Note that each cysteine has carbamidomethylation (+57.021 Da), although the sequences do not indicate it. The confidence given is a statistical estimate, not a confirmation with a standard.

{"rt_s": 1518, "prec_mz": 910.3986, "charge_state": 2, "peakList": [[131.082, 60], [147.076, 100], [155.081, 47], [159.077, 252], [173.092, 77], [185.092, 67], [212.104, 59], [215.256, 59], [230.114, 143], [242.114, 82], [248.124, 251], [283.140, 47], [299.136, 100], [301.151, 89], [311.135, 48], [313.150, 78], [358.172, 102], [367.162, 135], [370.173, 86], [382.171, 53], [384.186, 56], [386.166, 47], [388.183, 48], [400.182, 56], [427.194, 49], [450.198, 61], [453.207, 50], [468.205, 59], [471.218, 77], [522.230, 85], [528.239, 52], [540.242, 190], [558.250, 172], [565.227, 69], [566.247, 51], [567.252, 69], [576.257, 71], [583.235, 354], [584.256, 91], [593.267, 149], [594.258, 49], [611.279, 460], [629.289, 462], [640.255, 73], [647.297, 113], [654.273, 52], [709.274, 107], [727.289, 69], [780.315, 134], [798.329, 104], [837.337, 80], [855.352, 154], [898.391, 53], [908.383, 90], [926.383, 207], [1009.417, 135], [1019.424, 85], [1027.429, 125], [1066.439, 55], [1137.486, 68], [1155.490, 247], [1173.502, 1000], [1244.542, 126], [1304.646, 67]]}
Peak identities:
a2 131.082
y2 147.076
int. PG 155.081
b2 159.077
int. TA 173.092
y3-H2O 230.114
b3-H2O 242.114
y3 248.124
b4-H2O 299.136
y4-H2O 301.151
y5-H2O 358.172
int. PGPD 367.162
b5-H2O 386.166
int. PGPDT 468.205
b7-H2O 558.250
b7 576.257
int. PGPDTD 583.235
b8-H2O 629.289
b8 647.297
y12 1019.424
y14-H2O 1155.490
y14 1173.502
y15 1244.542
Proposed sequence: GTTGSTAAPGPDTDGSAGATGA
Estimated probability: 90%
Mods: none; Calculated monoisotopic mass: 1818.7868 Da; Mass error: -2.3 ppm; Explained intensity: 53%; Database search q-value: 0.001; Taxon: Frankia alni

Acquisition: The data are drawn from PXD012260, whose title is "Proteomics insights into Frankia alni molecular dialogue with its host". Taxonomy: Frankia alni ACN14a. Sample details: strain: ACN14a. Proteins were cut into peptides with trypsin. Run on Q Exactive.